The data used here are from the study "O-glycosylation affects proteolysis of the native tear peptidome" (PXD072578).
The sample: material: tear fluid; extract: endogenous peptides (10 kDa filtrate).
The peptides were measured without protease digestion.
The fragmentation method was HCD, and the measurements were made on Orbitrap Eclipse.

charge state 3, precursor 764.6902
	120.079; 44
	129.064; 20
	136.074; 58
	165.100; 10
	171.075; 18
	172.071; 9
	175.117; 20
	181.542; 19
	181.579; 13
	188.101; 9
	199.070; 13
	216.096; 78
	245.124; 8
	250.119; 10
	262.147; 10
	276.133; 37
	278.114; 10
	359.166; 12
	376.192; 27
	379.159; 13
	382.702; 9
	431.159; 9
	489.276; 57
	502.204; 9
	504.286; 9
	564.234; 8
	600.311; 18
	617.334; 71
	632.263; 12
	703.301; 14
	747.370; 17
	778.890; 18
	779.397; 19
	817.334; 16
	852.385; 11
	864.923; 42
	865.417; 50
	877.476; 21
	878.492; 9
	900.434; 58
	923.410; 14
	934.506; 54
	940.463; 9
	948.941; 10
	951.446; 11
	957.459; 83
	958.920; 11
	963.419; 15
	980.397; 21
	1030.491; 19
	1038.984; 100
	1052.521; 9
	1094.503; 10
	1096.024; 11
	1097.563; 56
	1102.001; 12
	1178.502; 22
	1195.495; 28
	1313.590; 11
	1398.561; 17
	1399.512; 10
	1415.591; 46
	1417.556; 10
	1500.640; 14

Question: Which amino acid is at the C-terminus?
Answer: Arginine (R).

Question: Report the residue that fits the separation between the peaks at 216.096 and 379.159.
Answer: Subtraction gives 163.063, which matches the residue mass of tyrosine (Y) (163.063).

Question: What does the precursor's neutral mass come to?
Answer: With 1.00728 as the proton mass, (m/z − 1.00728) × 3 = 2291.049 Da.

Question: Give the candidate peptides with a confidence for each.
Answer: TNYNAGDRSTDYGIFQINSR
Certainty: 0.99
Also possible: none in contention

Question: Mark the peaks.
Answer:
175.117,y1
262.147,y2
376.192,y3
489.276,y4
617.334,y5
382.702,y6^2+
877.476,y7
934.506,y8
1097.563,y9
778.890,y13^2+
864.923,y15^2+
900.434,y16^2+
957.459,y17^2+
1038.984,y18^2+
1096.024,y19^2+
216.096,b2
379.159,b3
564.234,b5
1195.495,b11
1415.591,b13
958.920,b17^2+
245.124,y2-NH3
359.166,y3-NH3
600.311,y5-NH3
747.370,y6-NH3
948.941,y17-NH3^2+
1030.491,y18-NH3^2+
199.070,b2-NH3
1398.561,b13-NH3
188.101,a2
129.064,int(AG)
250.119,int(NY-CO)
276.133,int(FQ)
278.114,int(NY)
120.079,immonium F
136.074,immonium Y
779.397,y13^2+ isotope
865.417,y15^2+ isotope

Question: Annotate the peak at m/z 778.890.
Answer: At m/z 778.890 the ion is y13^2+, which denotes the last 13 residues (RSTDYGIFQINSR), charge 2+.

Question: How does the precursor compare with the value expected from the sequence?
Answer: The mass error is -3.5 ppm, as the calculated m/z is 764.6928.